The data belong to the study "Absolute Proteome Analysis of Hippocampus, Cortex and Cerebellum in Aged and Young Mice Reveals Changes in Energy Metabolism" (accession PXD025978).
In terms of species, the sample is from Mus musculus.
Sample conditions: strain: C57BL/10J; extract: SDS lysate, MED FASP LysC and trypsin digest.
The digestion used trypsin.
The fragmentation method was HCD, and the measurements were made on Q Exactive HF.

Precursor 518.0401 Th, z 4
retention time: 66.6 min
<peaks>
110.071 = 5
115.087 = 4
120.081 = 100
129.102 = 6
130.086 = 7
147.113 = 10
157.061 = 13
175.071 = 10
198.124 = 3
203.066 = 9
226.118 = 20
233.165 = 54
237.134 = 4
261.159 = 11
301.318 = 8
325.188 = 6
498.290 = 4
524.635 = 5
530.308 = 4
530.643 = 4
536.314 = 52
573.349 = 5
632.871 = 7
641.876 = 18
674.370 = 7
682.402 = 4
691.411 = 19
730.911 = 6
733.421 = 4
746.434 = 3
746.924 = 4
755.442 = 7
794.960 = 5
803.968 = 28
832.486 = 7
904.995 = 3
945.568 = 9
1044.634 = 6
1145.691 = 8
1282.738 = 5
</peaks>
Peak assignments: 120.081 = imm. F; 233.165 = a2; 536.314 = y14+++; 803.968 = y14++; 226.118 = int PQ; 691.411 = y12++; 641.876 = y11++; 261.159 = b2; 175.071 = int SD-CO; 147.113 = y1; 945.568 = y8; 203.066 = int SD; 1145.691 = y10; 130.086 = y1-NH3; 632.871 = y11-H2O++; 832.486 = y7; 755.442 = y13++; 325.188 = int PQV; 129.102 = y1-H2O; 1044.634 = y9; 573.349 = y10++; 794.960 = y14-H2O++; 110.071 = imm. H; 1282.738 = y11; 746.924 = y13-NH3++; 237.134 = int VH; 733.421 = y6; 682.402 = y12-H2O++; 198.124 = int PQ-CO; 904.995 = y16++; 746.434 = y13-H2O++
Top hit: FLSDPQVHTVLVERSTLK
Match confidence: 99%
Modified residues: none
Chemical formula: C93H153N25O28
Theoretical neutral mass: 2068.1317 Da
Precursor mass error: -0.2 ppm
Intensity explained: 89%
Bonds covered: 11 of 17
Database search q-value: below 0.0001
Observed mass: 2068.131 Da
Order taken from the database: F1-L2, S3-D4, E13-L17